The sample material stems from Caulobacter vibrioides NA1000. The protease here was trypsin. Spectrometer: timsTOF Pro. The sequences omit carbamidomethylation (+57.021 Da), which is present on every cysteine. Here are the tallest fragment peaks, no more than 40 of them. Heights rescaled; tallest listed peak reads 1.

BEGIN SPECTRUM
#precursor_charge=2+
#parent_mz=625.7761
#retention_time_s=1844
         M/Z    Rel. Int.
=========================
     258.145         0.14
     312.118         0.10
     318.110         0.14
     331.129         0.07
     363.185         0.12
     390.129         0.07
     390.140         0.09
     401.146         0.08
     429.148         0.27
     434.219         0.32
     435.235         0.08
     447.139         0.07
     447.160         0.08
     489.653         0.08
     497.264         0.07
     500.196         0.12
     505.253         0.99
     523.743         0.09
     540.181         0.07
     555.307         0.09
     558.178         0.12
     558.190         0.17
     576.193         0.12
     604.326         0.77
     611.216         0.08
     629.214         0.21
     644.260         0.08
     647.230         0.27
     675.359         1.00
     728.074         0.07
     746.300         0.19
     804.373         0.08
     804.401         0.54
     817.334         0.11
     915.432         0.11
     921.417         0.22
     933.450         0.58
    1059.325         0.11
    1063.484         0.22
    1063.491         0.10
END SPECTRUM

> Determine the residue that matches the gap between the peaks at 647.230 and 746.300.
A difference of 99.070 is observed; it matches valine (V), residue mass 99.068.

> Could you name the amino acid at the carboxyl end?
Arginine, symbol R.

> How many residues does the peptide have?
12 residues.

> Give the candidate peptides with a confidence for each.
EGMEEAVAAMGR, probability 99%

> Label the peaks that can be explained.
y3	363.185
y4	434.219
y5	505.253
y6	604.326
y7	675.359
y8	804.401
y9	933.450
b3	318.110
b4	447.160
b5	576.193
b6	647.230
b7	746.300
b8	817.334
y9-H2O	915.432
y10-H2O²⁺	523.743
b4-H2O	429.148
b5-H2O	558.190
b6-H2O	629.214
int. MEE	390.129

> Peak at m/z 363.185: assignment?
The m/z 363.185 peak is y3, meaning the last 3 residues (MGR), charge 1+.